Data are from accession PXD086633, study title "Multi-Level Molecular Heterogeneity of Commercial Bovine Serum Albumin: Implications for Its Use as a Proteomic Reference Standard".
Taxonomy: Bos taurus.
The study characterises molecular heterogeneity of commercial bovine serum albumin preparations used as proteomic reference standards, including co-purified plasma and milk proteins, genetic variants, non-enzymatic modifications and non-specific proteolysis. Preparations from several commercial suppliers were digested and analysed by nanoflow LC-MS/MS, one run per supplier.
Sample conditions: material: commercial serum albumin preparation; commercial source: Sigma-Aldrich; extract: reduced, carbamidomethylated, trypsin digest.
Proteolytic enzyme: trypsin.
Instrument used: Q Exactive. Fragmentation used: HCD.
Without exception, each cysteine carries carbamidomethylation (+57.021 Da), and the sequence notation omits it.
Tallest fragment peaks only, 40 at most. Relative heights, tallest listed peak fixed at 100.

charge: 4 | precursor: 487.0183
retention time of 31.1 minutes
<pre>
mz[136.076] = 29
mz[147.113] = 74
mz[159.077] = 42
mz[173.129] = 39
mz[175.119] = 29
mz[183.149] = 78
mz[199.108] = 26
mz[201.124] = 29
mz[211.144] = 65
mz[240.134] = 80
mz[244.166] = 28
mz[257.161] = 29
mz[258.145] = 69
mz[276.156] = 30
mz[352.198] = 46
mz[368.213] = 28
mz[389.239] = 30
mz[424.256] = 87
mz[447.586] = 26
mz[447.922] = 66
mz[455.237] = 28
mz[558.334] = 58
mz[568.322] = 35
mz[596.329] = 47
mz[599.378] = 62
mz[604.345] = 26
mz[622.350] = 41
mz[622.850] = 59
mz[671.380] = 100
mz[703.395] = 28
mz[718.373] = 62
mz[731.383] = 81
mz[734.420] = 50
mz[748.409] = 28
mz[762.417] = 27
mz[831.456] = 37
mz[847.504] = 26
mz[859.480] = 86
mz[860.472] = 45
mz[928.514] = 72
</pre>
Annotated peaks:
  136.076 Y immonium
  147.113 y1
  159.077 b2
  257.161 y2-H2O
  258.145 y2-NH3
  455.237 int(PSRN)
  568.322 int(PSRNL)
  596.329 y15 3+
  718.373 y6
  731.383 int(PSRNLY)
  831.456 y7
  928.514 y8
ID: GTPSRNLYKPLADEKQK 90%
Molecular formula: C85H141N25O27; Calculated mass: 1944.0429 Da; Precursor error: +0.6 ppm; Matched intensity: 31%; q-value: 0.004; Protein: CD5 molecule like (CD5L, A6QNW7); Position in protein: 180-196; Organism: Bos taurus; Observed mass: 1944.044 Da; Order not shown by the fragments: G1-T2, P3-K9, A12-Q16